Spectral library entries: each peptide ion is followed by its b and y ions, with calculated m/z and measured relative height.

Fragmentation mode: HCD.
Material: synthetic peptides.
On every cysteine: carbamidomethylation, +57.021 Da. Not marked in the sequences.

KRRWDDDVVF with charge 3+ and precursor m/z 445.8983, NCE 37
'166.086','24' (y1)
'265.155','1' (y2)
'371.709','9' (b5(2+))
'429.222','14' (b6(2+))
'486.736','100' (b7(2+))
'536.270','8' (b8(2+))
'585.804','1' (b9(2+))

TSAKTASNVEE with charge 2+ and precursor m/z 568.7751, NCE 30
'148.060','49' (y1)
'189.087','17' (b2)
'260.124','3' (b3)
'277.103','32' (y2)
'376.171','5' (y3)
'381.193','25' (b8(2+))
'388.219','6' (b4)
'430.727','18' (b9(2+))
'489.267','8' (b5)
'495.249','4' (b10(2+))
'560.304','10' (b6)
'647.336','10' (b7)
'761.379','100' (b8)
'860.447','60' (b9)
'877.426','5' (y8)
'948.463','10' (y9)
'989.490','14' (b10)

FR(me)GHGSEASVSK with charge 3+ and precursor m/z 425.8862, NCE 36
'147.113','44' (y1)
'234.145','70' (y2)
'256.640','52' (b4(2+))
'285.151','44' (b5(2+))
'318.192','3' (b2)
'328.667','60' (b6(2+))
'333.213','11' (y3)
'375.214','4' (b3)
'393.188','100' (b7(2+))
'420.245','15' (y4)
'428.707','74' (b8(2+))
'472.223','25' (b9(2+))
'491.282','15' (y5)
'512.273','35' (b4)
'569.294','23' (b5)
'620.325','5' (y6)
'656.326','13' (b6)
'707.357','4' (y7)
'764.378','3' (y8)
'785.369','20' (b7)
'856.406','8' (b8)
'943.438','17' (b9)

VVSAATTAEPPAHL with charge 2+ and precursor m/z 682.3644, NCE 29
'199.144','25' (b2)
'269.161','8' (y2)
'286.176','9' (b3)
'340.198','2' (y3)
'357.213','5' (b4)
'428.250','7' (b5)
'437.251','6' (y4)
'529.298','2' (b6)
'534.303','100' (y5)
'663.346','7' (y6)
'734.383','15' (y7)
'830.425','1' (b9)
'835.431','17' (y8)
'936.479','23' (y9)
'1007.516','13' (y10)
'1078.553','4' (y11)
'1165.585','20' (y12)

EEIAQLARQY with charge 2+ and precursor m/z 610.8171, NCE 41
'182.081','8' (y1)
'259.092','100' (b2)
'310.140','9' (y2)
'372.177','10' (b3)
'443.214','3' (b4)
'466.241','25' (y3)
'537.278','55' (y4)
'650.362','64' (y5)
'778.421','46' (y6)
'849.458','81' (y7)
'911.495','2' (b8)
'962.542','21' (y8)
'1091.584','1' (y9)

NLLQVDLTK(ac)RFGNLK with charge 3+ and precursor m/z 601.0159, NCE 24
'228.134','16' (b2)
'341.218','11' (b3)
'469.277','1' (b4)
'503.296','1' (y8(2+))
'559.838','3' (y9(2+))
'617.351','10' (y10(2+))
'666.885','23' (y11(2+))
'730.915','53' (y12(2+))
'787.457','100' (y13(2+))
'843.999','2' (y14(2+))

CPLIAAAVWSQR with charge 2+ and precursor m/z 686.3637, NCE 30
'175.119','4' (y1)
'258.091','10' (b2)
'371.175','72' (b3)
'390.210','5' (y3)
'484.259','17' (b4)
'555.296','6' (b5)
'576.289','11' (y4)
'606.348','3' (y11(2+))
'626.333','4' (b6)
'675.357','9' (y5)
'697.370','2' (b7)
'746.394','20' (y6)
'817.432','36' (y7)
'888.469','100' (y8)
'1001.553','40' (y9)
'1114.637','18' (y10)
'1211.690','2' (y11)

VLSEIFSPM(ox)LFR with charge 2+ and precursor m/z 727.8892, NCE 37
'175.119','27' (y1)
'213.160','100' (b2)
'300.192','29' (b3)
'322.187','12' (y2)
'383.699','2' (y6(2+))
'429.234','25' (b4)
'435.271','10' (y3)
'542.318','2' (b5)
'582.307','4' (y4)
'679.360','44' (y5)
'766.392','58' (y6)
'913.460','85' (y7)
'1026.544','23' (y8)
'1155.587','6' (y9)
'1242.619','23' (y10)

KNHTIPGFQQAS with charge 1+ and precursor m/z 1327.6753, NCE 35
'177.087','2' (y2)
'243.145','8' (b2)
'305.146','3' (y3)
'380.204','10' (b3)
'433.204','5' (y4)
'481.252','12' (b4)
'594.336','42' (b5)
'691.389','1' (b6)
'734.347','100' (y7)
'748.410','2' (b7)
'847.431','8' (y8)
'895.478','4' (b8)
'1023.537','1' (b9)
'1085.537','2' (y10)
'1151.596','1' (b10)

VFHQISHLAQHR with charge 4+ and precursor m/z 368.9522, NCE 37
'156.593','6' (y2(2+))
'175.119','100' (y1)
'312.178','49' (y2)
'313.176','8' (b5(2+))
'381.212','7' (y6(2+))
'384.203','7' (b3)
'424.728','3' (y7(2+))
'440.236','22' (y3)
'511.274','88' (y4)
'624.358','54' (y5)
'625.346','17' (b5)
'761.417','7' (y6)
'848.449','14' (y7)
'849.437','7' (b7)
'961.533','3' (y8)

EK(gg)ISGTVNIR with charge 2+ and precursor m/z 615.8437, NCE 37
'175.119','10' (y1)
'288.203','3' (y2)
'315.166','11' (b5(2+))
'372.188','11' (b2)
'402.246','5' (y3)
'485.272','5' (b3)
'501.314','6' (y4)
'572.304','2' (b4)
'602.362','6' (y5)
'659.383','28' (y6)
'746.416','100' (y7)
'859.500','84' (y8)

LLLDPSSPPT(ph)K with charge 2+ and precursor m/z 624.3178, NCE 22
'147.113','24' (y1)
'227.175','100' (b2)
'340.259','24' (b3)
'397.178','20' (y7(2+))
'454.692','5' (y8(2+))
'455.286','65' (b4)
'511.234','23' (y9(2+))
'522.232','26' (y4)
'567.776','6' (y10(2+))
'726.403','19' (b7)
'793.349','95' (y7)
'908.376','57' (y8)
'1021.460','100' (y9)
'1101.523','14' (b10)

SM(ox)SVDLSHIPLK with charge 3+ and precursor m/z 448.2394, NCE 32
'147.113','45' (y1)
'235.075','30' (b2)
'260.197','13' (y2)
'304.200','13' (y5(2+))
'322.107','5' (b3)
'347.716','8' (y6(2+))
'357.250','100' (y3)
'404.258','14' (y7(2+))
'437.192','5' (b8(2+))
'461.771','28' (y8(2+))
'470.334','26' (y4)
'511.306','10' (y9(2+))
'536.202','4' (b5)
'554.822','18' (y10(2+))
'607.393','11' (y5)
'649.286','1' (b6)
'694.425','29' (y6)
'807.509','11' (y7)
'873.377','1' (b8)
'922.536','40' (y8)
'1021.604','1' (y9)